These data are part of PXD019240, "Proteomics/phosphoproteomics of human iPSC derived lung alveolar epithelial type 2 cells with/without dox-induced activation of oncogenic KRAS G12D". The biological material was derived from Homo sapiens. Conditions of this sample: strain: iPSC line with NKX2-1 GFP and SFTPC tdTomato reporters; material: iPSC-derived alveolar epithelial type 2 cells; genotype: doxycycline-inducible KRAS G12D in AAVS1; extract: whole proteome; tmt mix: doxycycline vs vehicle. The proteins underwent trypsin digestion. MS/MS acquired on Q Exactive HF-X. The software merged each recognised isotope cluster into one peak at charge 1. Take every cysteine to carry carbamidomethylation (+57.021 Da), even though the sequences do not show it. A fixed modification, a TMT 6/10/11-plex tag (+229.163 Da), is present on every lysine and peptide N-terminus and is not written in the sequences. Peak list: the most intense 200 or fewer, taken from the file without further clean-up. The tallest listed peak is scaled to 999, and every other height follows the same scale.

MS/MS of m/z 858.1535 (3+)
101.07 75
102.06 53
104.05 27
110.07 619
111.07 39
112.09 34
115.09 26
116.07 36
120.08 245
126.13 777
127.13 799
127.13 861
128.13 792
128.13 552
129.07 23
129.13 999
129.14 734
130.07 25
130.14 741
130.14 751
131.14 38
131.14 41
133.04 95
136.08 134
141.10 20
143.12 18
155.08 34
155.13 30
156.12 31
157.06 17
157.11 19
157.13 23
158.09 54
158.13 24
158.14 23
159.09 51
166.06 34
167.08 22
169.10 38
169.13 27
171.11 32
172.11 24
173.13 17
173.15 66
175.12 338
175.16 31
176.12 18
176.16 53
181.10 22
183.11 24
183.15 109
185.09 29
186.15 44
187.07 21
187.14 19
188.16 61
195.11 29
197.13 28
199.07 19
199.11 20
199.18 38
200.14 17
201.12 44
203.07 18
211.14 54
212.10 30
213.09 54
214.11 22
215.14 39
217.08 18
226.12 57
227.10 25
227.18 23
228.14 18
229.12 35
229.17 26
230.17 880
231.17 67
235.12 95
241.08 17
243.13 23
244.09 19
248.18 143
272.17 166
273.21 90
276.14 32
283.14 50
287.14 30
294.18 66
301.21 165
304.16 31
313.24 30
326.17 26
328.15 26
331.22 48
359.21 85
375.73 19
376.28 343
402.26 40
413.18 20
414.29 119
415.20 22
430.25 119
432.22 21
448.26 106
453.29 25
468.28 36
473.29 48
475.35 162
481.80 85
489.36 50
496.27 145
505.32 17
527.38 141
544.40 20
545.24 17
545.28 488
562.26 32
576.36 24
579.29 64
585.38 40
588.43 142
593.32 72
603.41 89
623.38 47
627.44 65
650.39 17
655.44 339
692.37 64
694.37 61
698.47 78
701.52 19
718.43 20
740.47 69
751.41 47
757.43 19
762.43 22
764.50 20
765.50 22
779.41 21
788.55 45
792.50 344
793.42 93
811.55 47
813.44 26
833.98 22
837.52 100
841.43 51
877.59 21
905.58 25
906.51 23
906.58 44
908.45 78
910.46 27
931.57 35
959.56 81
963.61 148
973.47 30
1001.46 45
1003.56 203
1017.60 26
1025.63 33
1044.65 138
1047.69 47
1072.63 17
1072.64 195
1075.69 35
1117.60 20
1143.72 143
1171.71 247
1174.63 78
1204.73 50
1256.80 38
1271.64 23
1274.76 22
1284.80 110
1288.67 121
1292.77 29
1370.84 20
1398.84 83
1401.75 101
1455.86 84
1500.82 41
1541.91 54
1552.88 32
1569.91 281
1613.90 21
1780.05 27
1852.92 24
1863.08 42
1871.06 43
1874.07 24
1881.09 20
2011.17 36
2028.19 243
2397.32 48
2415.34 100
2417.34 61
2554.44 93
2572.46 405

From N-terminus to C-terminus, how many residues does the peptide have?
Number of residues: 19.

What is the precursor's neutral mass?
A neutral mass of 2571.439 Da follows from (m/z − 1.00728) × 3.

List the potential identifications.
AEN[+0.9840]GKLVINGNPITIFQER
Match confidence: confident
Alternative assignments: none in contention

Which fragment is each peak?
101.07 imm(Q), 102.06 imm(E), 112.09 imm(R-17), 120.08 imm(F), 126.13 reporter, 127.13 reporter, 127.13 reporter, 128.13 reporter, 128.13 reporter, 129.13 reporter, 129.14 reporter, 130.14 reporter, 130.14 reporter, 131.14 reporter, 131.14 reporter, 157.11 y1-18, 158.09 y1-17, 175.12 y1, 176.12 y1 13C, 230.17 tag ion, 231.17 tag ion 13C, 273.21 a1, 287.14 y2-17, 301.21 b1, 304.16 y2, 402.26 a2, 415.20 y3-17, 430.25 b2, 432.22 y3, 545.28 b3, 562.26 y4-17, 579.29 y4, 627.44 int. GKLV, 692.37 y5, 793.42 y6, 833.98 b12^2+, 906.51 y7, 931.57 a5, 959.56 b5, 1003.56 y8, 1044.65 a6, 1072.64 b6, 1117.60 y9, 1143.72 a7, 1171.71 b7, 1174.63 y10, 1256.80 a8, 1271.64 y11-17, 1284.80 b8, 1288.67 y11, 1370.84 a9, 1398.84 b9, 1401.75 y12, 1455.86 b10, 1500.82 y13, 1541.91 a11, 1552.88 b11-17, 1569.91 b11, 1613.90 y14, 1780.05 b13, 1863.08 b14-18, 1881.09 b14, 2011.17 y16-17, 2028.19 y16, 2572.46 precursor

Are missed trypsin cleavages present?
Missed after K5; count 1.

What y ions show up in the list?
y1, y2, y3, y4, y5, y6, y7, y8, y9, y10, y11, y12, y13, y14 and y16.

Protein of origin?
Glyceraldehyde-3-phosphate dehydrogenase (GAPDH, P04406), residues 62 to 80.

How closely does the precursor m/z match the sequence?
The calculated value is m/z 858.1548, and the resulting error is -1.5 ppm.